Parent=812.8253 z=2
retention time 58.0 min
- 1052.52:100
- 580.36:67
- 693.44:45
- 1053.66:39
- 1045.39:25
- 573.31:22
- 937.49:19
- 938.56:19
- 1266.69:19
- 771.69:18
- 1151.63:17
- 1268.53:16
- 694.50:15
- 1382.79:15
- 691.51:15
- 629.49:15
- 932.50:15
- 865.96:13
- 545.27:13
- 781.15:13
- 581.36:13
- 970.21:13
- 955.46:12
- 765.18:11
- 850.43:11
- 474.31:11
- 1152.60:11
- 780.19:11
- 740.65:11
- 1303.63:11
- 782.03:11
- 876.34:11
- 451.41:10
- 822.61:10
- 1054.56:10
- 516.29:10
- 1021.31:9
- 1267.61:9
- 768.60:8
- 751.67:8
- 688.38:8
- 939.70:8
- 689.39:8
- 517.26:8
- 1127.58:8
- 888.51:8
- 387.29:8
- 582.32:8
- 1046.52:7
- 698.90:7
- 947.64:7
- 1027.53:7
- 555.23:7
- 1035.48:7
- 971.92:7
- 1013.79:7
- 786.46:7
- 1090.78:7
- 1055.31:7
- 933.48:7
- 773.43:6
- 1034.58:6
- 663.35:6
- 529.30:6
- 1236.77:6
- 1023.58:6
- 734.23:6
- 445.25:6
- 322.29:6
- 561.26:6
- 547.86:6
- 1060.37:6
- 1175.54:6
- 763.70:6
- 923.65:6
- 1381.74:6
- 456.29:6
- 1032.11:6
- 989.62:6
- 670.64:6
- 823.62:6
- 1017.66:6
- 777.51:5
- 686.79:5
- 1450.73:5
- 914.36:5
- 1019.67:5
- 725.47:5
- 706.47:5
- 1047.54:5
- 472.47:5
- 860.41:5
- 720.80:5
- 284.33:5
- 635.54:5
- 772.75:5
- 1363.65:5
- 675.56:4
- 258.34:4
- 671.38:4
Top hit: GWDDVDDEIEEM(ox)R
Match confidence: 99%
Mods: oxidation on M12 | Calculated mass: 1623.6359 Da | Precursor error: +0.1 ppm | Matched intensity: 52% | Bond coverage: 11 of 12 | Source protein: Solute carrier family 2, facilitated glucose transporter member 5 (SLC2A5, F1NVV4) | Precursor neutral mass: 1623.636 Da | Stretches of unproven order: G1-W2
What each peak is: 322.29 = y2 | 451.41 = y3 | 456.29 = b4-H2O | 474.31 = b4 | 545.27 = a5 | 555.23 = b5-H2O | 573.31 = b5 | 580.36 = y4 | 581.36 = y4 iso1 | 688.38 = b6 | 691.51 = y11++ | 693.44 = y5 | 694.50 = y5 iso1 | 822.61 = y6 | 823.62 = y6 iso1 | 914.36 = b8-H2O | 932.50 = b8 | 933.48 = b8 iso1 | 937.49 = y7 | 1027.53 = b9-H2O | 1034.58 = y8-H2O | 1035.48 = y8-NH3 | 1045.39 = b9 | 1046.52 = b9 iso1 | 1052.52 = y8 | 1053.66 = y8 iso1 | 1151.63 = y9 | 1152.60 = y9 iso1 | 1266.69 = y10 | 1267.61 = y10 iso1 | 1303.63 = b11 | 1363.65 = y11-H2O | 1381.74 = y11 | 1450.73 = b12

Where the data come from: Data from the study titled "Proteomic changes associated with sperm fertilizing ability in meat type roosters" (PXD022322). Origin (species): Gallus gallus. Digest: trypsin. Instrument: LTQ Orbitrap Velos. Fragment m/z values are accurate only to about 0.5.